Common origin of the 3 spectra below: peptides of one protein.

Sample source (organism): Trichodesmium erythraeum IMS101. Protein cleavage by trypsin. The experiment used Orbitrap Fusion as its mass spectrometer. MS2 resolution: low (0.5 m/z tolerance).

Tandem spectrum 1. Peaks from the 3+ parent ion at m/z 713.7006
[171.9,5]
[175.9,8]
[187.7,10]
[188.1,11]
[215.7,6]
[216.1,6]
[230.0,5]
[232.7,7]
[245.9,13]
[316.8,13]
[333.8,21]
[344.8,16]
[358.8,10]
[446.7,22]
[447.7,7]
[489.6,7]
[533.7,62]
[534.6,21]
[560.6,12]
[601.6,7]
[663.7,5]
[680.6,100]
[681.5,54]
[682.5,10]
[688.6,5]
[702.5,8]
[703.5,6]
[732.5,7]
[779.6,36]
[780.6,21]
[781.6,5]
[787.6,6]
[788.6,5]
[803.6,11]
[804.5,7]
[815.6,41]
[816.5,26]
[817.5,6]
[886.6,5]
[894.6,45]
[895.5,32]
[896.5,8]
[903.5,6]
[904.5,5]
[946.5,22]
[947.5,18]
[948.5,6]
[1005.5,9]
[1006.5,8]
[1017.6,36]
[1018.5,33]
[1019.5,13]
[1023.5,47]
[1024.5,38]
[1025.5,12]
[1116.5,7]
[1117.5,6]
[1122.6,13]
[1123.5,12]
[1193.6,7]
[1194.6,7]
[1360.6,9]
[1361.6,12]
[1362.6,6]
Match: DVDKPFLMAVEDVFSITGR - 99%
Assignments: b4++ = 230.0 | y5 = 533.7 | y5 iso1 = 534.6 | y6 = 680.6 | y6 iso1 = 681.5 | b6 = 702.5 | y7 = 779.6 | y7 iso1 = 780.6 | a7 = 787.6 | b7 = 815.6 | b7 iso1 = 816.5 | y8 = 894.6 | y8 iso1 = 895.5 | b8 = 946.5 | y9-H2O = 1005.5 | b9 = 1017.6 | y9 = 1023.5 | y9 iso1 = 1024.5 | b10 = 1116.5 | y10 = 1122.6 | y10 iso1 = 1123.5 | y11 = 1193.6 | y11 iso1 = 1194.6 | b12 = 1360.6

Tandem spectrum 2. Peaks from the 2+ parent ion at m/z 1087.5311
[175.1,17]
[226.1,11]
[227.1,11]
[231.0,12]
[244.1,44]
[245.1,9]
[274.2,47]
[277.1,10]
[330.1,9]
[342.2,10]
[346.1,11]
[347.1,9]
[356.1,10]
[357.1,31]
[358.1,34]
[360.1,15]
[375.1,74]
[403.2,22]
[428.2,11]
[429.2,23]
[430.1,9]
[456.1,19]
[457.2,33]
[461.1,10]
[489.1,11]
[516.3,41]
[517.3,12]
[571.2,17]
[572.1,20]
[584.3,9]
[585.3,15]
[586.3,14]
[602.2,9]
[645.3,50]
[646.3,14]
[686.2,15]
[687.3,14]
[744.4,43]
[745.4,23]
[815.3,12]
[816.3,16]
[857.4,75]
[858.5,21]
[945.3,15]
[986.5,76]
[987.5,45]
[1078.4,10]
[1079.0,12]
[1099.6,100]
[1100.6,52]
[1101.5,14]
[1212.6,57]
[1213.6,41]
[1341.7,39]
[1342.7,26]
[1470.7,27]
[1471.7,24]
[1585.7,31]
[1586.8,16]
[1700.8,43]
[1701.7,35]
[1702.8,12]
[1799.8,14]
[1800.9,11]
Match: QDMVDDEELLELVELEVR - 99%
Assignments: y1 = 175.1 | b2-H2O = 226.1 | b2-NH3 = 227.1 | b2 = 244.1 | y2 = 274.2 | b3-H2O = 357.1 | b3-NH3 = 358.1 | b3 = 375.1 | y3 = 403.2 | b4-H2O = 456.1 | b4-NH3 = 457.2 | y4 = 516.3 | y4 iso1 = 517.3 | b5-H2O = 571.2 | b5-NH3 = 572.1 | y5 = 645.3 | y5 iso1 = 646.3 | b6-H2O = 686.2 | y6 = 744.4 | y6 iso1 = 745.4 | b7-H2O = 815.3 | b7-NH3 = 816.3 | y7 = 857.4 | y7 iso1 = 858.5 | b8-NH3 = 945.3 | y8 = 986.5 | y8 iso1 = 987.5 | prec-H2O++ = 1078.4 | y9 = 1099.6 | y9 iso1 = 1100.6 | y10 = 1212.6 | y10 iso1 = 1213.6 | y11 = 1341.7 | y11 iso1 = 1342.7 | y12 = 1470.7 | y12 iso1 = 1471.7 | y13 = 1585.7 | y13 iso1 = 1586.8 | y14 = 1700.8 | y14 iso1 = 1701.7 | y15 = 1799.8 | y15 iso1 = 1800.9

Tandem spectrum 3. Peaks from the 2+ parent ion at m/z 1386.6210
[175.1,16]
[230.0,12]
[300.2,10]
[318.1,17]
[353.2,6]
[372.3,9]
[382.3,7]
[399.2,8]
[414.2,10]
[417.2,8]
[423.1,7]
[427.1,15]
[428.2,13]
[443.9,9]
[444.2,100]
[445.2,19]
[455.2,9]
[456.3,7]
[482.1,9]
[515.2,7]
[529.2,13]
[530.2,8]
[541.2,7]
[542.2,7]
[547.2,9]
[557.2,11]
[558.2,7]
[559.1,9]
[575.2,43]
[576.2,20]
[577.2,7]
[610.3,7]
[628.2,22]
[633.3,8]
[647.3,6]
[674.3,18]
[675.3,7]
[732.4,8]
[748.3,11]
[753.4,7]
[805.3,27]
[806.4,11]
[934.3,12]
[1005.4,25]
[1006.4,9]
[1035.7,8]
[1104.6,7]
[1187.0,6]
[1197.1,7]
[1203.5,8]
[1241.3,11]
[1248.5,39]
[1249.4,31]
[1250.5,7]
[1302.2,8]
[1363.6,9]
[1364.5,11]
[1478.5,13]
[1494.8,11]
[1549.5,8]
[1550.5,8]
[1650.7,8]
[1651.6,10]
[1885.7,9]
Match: TTDVTGAIESFTADDGSVAEMVMPGDR - 99%
Assignments: y1 or a2 = 175.1 | b3-H2O = 300.2 | b3 = 318.1 | b4-H2O = 399.2 | b4 = 417.2 | y4-NH3 = 427.1 | y4 = 444.2 | y4 iso1 = 445.2 | a6 = 547.2 | b6-H2O or y5-H2O = 557.2 | y5 or b6 = 575.2 | b7-H2O = 628.2 | y6 = 674.3 | y6 iso1 = 675.3 | y7 = 805.3 | y7 iso1 = 806.4 | y8 = 934.3 | y9 = 1005.4 | y9 iso1 = 1006.4 | y12 = 1248.5 | y12 iso1 = 1249.4 | y13 = 1363.6 | y14 = 1478.5 | y15 = 1549.5 | y15 iso1 = 1550.5

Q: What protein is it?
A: Elongation factor Tu (tuf, Q118Z2).

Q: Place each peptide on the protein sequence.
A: QDMVDDEELLELVELEVR (138-155), DVDKPFLMAVEDVFSITGR (216-234), TTDVTGAIESFTADDGSVAEMVMPGDR (345-371).

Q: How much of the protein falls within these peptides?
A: 64 out of 409 residues (16%).